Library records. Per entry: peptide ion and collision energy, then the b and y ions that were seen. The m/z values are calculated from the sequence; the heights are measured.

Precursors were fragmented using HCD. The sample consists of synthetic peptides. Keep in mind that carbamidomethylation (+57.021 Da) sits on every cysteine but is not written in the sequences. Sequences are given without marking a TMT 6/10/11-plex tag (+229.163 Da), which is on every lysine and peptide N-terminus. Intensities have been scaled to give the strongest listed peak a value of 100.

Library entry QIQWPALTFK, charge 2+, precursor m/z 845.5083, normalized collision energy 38
358.2288,99 (b1)
376.2757,37 (y1)
453.2865,2 (y6(2+))
471.3128,51 (b2)
523.3442,26 (y2)
546.3262,1 (y7(2+))
599.3714,100 (b3)
624.3918,30 (y3)
737.4759,13 (y4)
785.4507,32 (b4)
808.5130,7 (y5)
882.5035,1 (b5)
905.5658,72 (y6)
953.5406,6 (b6)
1066.6246,5 (b7)
1091.6451,13 (y7)
1167.6724,2 (b8)
1219.7036,5 (y8)
1332.7877,4 (y9)

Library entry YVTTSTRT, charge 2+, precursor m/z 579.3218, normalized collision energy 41
120.0655,25 (y1)
276.1666,13 (y2)
377.2143,11 (y3)
393.2336,100 (b1)
464.2463,13 (y4)
492.3019,99 (b2)
519.7927,64 (b7(2+))
565.2940,34 (y5)
593.3496,86 (b3)
666.3417,45 (y6)
694.3973,82 (b4)
765.4101,93 (y7)
781.4293,89 (b5)
882.4770,30 (b6)

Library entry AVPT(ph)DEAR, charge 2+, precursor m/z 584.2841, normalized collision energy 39
175.1190,40 (y1)
246.1561,80 (y2)
301.2073,55 (b1)
375.1987,62 (y3)
400.2757,100 (b2)
490.2256,8 (y4)
497.3285,2 (b3)

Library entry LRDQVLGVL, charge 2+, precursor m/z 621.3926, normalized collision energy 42
132.1019,20 (y1)
231.1703,15 (y2)
288.1918,4 (y3)
343.2543,13 (b1)
371.7241,61 (b4(2+))
421.2583,37 (b5(2+))
477.8003,34 (b6(2+))
499.3554,8 (b2)
500.3443,4 (y5)
506.3111,100 (b7(2+))
555.8453,10 (b8(2+))
614.3823,33 (b3)
742.4409,18 (b4)
841.5093,19 (b5)
954.5934,13 (b6)
1011.6149,43 (b7)

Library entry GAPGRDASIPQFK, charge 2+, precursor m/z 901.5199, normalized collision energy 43
287.1917,60 (b1)
358.2288,100 (b2)
376.2757,65 (y1)
392.2192,6 (b6(2+))
455.2816,4 (b3)
471.2538,6 (b8(2+))
512.3030,8 (b4)
523.3442,46 (y2)
527.7958,2 (b9(2+))
576.3221,6 (b10(2+))
640.3514,2 (b11(2+))
651.4027,16 (y3)
668.4041,16 (b5)
722.9091,4 (y11(2+))
748.4555,97 (y4)
783.4311,34 (b6)
854.4682,7 (b7)
861.5396,3 (y5)
941.5002,16 (b8)
948.5716,2 (y6)
1054.5842,7 (b9)
1134.6356,2 (y8)
1279.6956,3 (b11)
1426.7640,2 (b12)
1444.8110,15 (y11)

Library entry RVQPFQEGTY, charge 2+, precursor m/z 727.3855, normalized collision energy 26
182.0812,6 (y1)
283.1288,4 (y2)
340.1503,1 (y3)
386.2713,2 (b1)
429.2634,2 (b5(2+))
469.1929,1 (y4)
485.3397,2 (b2)
493.2927,7 (b6(2+))
557.8140,41 (b7(2+))
586.3247,12 (b8(2+))
597.2515,2 (y5)
613.3983,15 (b3)
636.8485,100 (b9(2+))
841.3727,10 (y7)
857.5195,5 (b5)
985.5781,6 (b6)
1114.6206,6 (b7)
1171.6421,4 (b8)
1272.6898,3 (b9)

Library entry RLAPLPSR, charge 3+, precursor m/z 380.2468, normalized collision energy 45
175.1190,91 (y1)
180.1055,3 (y3(2+))
193.6393,100 (b1(2+))
250.1813,12 (b2(2+))
262.1510,20 (y2)
285.6999,36 (b3(2+))
334.2263,34 (b4(2+))
359.2037,67 (y3)
386.2713,24 (b1)
390.7683,5 (b5(2+))
472.2878,15 (y4)
499.3554,8 (b2)
569.3406,18 (y5)
570.3925,7 (b3)
640.3777,5 (y6)
667.4453,3 (b4)
753.4617,3 (y7)

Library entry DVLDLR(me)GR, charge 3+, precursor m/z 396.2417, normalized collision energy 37
175.1190,6 (y1)
201.6322,1 (y3(2+))
232.1404,9 (y2)
258.1743,100 (y4(2+))
315.6877,1 (y5(2+))
345.1971,22 (b1)
372.2298,2 (y6(2+))
421.7640,8 (y7(2+))
444.2656,17 (b2)
557.3496,7 (b3)
672.3766,23 (b4)

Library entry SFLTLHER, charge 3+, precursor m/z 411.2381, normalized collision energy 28
175.1190,18 (y1)
221.1139,48 (y3(2+))
277.6559,17 (y4(2+))
304.1616,25 (y2)
317.2022,14 (b1)
328.1797,11 (y5(2+))
384.7218,2 (y6(2+))
441.2205,100 (y3)
464.2707,84 (b2)
464.7763,2 (b6(2+))
529.2976,1 (b7(2+))
554.3045,48 (y4)
577.3547,54 (b3)
655.3522,37 (y5)
678.4024,43 (b4)
768.4363,2 (y6)
791.4865,8 (b5)

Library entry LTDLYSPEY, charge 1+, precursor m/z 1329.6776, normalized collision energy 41
343.2543,16 (b1)
444.3019,8 (b2)
559.3289,100 (b3)
672.4130,12 (b4)
835.4763,4 (b5)

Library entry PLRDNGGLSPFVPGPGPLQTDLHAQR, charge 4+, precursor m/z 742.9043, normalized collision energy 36
175.1190,5 (y1)
303.1775,2 (y2)
356.2212,1 (b4(2+))
374.2146,7 (y3)
470.2641,3 (b7(2+))
484.7491,1 (y8(2+))
511.2736,7 (y4)
526.8062,7 (b8(2+))
570.3221,43 (b9(2+))
589.8174,8 (y10(2+))
618.3282,7 (y11(2+))
618.8485,20 (b10(2+))
624.3576,20 (y5)
666.8546,22 (y12(2+))
692.3828,100 (b11(2+))
695.3653,9 (y13(2+))
696.3726,1 (y20(3+))
711.4351,2 (b4)
739.3846,9 (y6)
741.9169,41 (b12(2+))
743.8917,22 (y14(2+))
790.4434,2 (b13(2+))
818.9540,10 (b14(2+))
840.4323,23 (y7)
882.4995,2 (b6)
895.9912,3 (b16(2+))
939.5209,2 (b7)
968.4908,20 (y8)
1052.6050,4 (b8)
1081.5748,7 (y9)
1139.6371,11 (b9)
1178.6277,16 (y10)
1235.6492,13 (y11)
1332.7019,5 (y12)
1383.7582,8 (b11)
1389.7234,9 (y13)
1482.8267,5 (b12)
1486.7761,11 (y14)

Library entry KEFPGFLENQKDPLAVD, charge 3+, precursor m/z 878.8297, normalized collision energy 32
233.1132,15 (y2)
294.2177,3 (b1(2+))
304.1503,3 (y3)
358.7390,47 (b2(2+))
432.2732,59 (b3(2+))
480.7996,12 (b4(2+))
509.3103,35 (b5(2+))
514.2871,18 (y5)
582.8445,100 (b6(2+))
587.4281,9 (b1)
639.3865,68 (b7(2+))
703.9078,68 (b8(2+))
716.4707,15 (b2)
760.9293,29 (b9(2+))
824.9586,15 (b10(2+))
863.5391,21 (b3)
986.5720,9 (y7)
1003.5875,18 (b11(2+))
1017.6133,6 (b5)
1061.1011,47 (b12(2+))
1114.6306,3 (y8)
1164.6818,9 (b6)
1166.1694,12 (b14(2+))
1201.6880,12 (b15(2+))
1228.6735,9 (y9)
1277.7659,6 (b7)
1357.7161,6 (y10)
1406.8083,3 (b8)

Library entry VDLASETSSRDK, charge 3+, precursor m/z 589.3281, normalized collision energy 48
324.2055,1 (y3(2+))
329.2386,21 (b1)
367.7216,2 (y4(2+))
376.2757,47 (y1)
411.2375,2 (y5(2+))
444.2656,100 (b2)
461.7614,8 (y6(2+))
491.3027,22 (y2)
557.3496,39 (b3)
569.7987,1 (y8(2+))
605.3173,1 (y9(2+))
628.3867,27 (b4)
661.8593,4 (y10(2+))
695.8542,2 (b11(2+))
715.4188,12 (b5)
719.3727,3 (y11(2+))
821.4678,1 (y5)
844.4614,6 (b6)
922.5155,3 (y6)
1138.5901,3 (y8)
1209.6273,3 (y9)
1437.7383,2 (y11)

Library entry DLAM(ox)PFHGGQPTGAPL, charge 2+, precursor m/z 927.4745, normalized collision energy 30
229.1547,57 (y2)
300.1918,3 (y3)
345.1971,16 (b1)
458.2812,7 (b2)
529.3184,13 (b3)
541.2749,1 (y11(2+))
555.3137,30 (y6)
557.7812,8 (b8(2+))
586.2920,11 (b9(2+))
650.3213,100 (b10(2+))
676.3537,26 (b4)
683.3723,1 (y7)
698.8375,4 (y14(2+))
749.3715,8 (b12(2+))
755.3796,1 (y15(2+))
773.4065,4 (b5)
777.8823,40 (b13(2+))
797.4152,2 (y9)
813.4008,94 (b14(2+))
861.9272,2 (b15(2+))
920.4749,12 (b6)
934.4741,5 (y10)
1057.5338,9 (b7)
1114.5553,2 (b8)
1171.5768,3 (b9)
1178.5953,4 (y12)
1299.6354,13 (b10)
1625.7943,2 (b14)